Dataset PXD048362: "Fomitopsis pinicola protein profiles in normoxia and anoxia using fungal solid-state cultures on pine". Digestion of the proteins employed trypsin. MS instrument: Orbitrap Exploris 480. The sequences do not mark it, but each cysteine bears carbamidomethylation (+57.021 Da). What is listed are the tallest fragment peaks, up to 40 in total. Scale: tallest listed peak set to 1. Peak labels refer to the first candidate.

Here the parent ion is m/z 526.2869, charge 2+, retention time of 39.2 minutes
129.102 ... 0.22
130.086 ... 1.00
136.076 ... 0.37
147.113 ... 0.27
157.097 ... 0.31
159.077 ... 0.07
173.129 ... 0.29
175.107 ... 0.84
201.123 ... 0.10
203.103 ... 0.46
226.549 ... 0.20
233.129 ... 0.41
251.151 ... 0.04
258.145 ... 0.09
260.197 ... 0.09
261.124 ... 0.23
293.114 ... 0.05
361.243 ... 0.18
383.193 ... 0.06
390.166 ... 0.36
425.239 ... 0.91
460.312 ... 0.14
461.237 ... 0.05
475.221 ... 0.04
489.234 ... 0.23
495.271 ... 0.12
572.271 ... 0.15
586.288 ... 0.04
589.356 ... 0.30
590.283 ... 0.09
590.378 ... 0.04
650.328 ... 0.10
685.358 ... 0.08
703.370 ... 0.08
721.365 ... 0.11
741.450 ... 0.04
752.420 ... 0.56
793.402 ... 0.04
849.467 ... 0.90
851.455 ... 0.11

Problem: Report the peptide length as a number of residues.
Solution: 9 amino acid residues.

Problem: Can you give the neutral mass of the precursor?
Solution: First m/z − 1.00728, then × 2: 1050.559 Da.

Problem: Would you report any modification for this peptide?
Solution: Negative.

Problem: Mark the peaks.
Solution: 130.09: y1-NH3, 425.24: y7 2+, 849.47: y7, 175.11: a2, 752.42: y6, 203.10: b2, 233.13: int(PY-CO), 136.08: immonium Y, 390.17: int(PYE), 589.36: y5, 173.13: int(VT-CO), 147.11: y1, 261.12: int(PY), 489.23: int(PYEV), 129.10: y1-H2O, 361.24: y3, 460.31: y4, 201.12: int(VT), 590.28: int(PYEVT), 260.20: y2, 703.37: int(PYEVTL), 293.11: int(YE)

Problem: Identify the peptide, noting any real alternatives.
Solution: {"TTPYEVTLK": "high"}

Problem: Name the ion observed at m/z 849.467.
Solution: The peak at m/z 849.467 comes from y7, that is, the last 7 residues (PYEVTLK), charge 1+.

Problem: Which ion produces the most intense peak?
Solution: The signal at m/z 130.086 is annotated y1-NH3: the last residue (K), charge 1+ after loss of ammonia.

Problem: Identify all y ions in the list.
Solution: y1, y2, y3, y4, y5, y6 and y7.

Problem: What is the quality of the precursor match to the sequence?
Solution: With a calculated m/z of 526.2871, the error comes to -0.5 ppm.